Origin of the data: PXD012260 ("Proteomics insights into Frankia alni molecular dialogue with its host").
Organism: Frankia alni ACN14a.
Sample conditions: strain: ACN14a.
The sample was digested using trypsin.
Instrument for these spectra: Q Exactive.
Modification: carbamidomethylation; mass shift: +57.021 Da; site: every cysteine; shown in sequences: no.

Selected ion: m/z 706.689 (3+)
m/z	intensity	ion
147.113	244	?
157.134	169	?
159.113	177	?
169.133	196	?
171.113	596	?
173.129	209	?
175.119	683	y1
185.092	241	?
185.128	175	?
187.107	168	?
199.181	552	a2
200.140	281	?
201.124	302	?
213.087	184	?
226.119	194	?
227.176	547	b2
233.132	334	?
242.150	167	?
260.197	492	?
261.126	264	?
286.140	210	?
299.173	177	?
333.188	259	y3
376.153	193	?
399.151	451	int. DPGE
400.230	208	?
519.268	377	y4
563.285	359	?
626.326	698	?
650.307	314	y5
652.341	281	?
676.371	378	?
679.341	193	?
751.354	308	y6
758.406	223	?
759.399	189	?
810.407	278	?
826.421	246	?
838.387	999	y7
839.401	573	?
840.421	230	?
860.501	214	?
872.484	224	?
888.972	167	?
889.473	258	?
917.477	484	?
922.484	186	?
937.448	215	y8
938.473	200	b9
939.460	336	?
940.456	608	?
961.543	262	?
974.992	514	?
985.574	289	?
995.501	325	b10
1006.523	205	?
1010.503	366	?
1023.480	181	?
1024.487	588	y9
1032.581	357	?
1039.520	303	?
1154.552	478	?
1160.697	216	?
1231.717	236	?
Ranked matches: {"LLVDPGEDVGVSVSTMWASR": "99%"}
Chemical formula: C92H148N24O31S
Calculated mass: 2117.0463 Da
Matched intensity: 28%
Bond coverage: 11 of 19
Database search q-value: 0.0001
Source protein: Uncharacterized protein (FRAAL1240, Q0RRB9)
Residues: 328-347
Protein's organism: Frankia alni
Neutral mass: 2117.045 Da